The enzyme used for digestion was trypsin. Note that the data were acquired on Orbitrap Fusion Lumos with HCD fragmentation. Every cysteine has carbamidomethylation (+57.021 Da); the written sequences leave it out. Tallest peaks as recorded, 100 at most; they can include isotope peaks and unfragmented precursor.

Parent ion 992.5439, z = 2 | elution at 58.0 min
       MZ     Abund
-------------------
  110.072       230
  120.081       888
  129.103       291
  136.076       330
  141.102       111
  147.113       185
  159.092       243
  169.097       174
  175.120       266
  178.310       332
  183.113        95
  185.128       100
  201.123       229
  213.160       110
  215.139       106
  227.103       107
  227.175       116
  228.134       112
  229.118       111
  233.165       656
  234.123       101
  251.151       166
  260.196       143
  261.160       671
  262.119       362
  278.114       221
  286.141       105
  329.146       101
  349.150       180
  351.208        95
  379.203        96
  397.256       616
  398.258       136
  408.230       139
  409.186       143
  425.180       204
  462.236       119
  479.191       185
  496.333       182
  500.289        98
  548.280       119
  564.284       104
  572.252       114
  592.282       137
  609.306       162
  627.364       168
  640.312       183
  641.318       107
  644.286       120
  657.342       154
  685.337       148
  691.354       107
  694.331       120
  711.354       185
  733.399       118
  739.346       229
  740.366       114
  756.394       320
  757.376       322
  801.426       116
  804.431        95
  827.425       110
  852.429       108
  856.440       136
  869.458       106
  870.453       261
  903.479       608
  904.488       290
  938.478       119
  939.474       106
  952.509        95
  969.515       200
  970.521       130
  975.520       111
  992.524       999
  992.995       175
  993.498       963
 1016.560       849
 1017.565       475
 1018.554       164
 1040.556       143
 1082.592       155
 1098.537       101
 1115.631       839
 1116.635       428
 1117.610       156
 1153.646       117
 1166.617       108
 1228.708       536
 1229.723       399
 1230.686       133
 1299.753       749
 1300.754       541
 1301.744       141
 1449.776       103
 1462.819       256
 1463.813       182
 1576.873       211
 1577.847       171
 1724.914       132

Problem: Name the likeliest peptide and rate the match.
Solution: LFFNYALVIFEMVHLK, probability 0.99

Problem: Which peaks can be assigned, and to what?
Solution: 110.07 is imm. H | 120.08 is imm. F | 129.10 is y1-H2O | 136.08 is imm. Y | 147.11 is y1 | 185.13 is int. AL | 213.16 is int. LV | 233.17 is a2 | 234.12 is int. FN-CO | 251.15 is int. HL | 260.20 is y2 | 261.16 is b2 | 262.12 is int. FN | 278.11 is int. NY | 349.15 is int. NYA | 397.26 is y3 | 398.26 is y3 M+1 | 408.23 is b3 | 409.19 is int. FFN | 425.18 is int. FNY | 462.24 is int. NYAL | 496.33 is y4 | 572.25 is int. FFNY | 627.36 is y5 | 657.34 is a5 | 685.34 is b5 | 739.35 is b6-NH3 | 756.39 is y6 | 852.43 is b7-NH3 | 869.46 is b7 | 903.48 is y7 | 904.49 is y7 M+1 | 1016.56 is y8 | 1017.57 is y8 M+1 | 1115.63 is y9 | 1116.64 is y9 M+1 | 1228.71 is y10 | 1299.75 is y11 | 1300.75 is y11 M+1 | 1462.82 is y12 | 1463.81 is y12 M+1 | 1576.87 is y13 | 1724.91 is b14

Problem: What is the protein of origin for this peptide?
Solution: Insulin receptor (INSR, P06213), residues 114 to 129.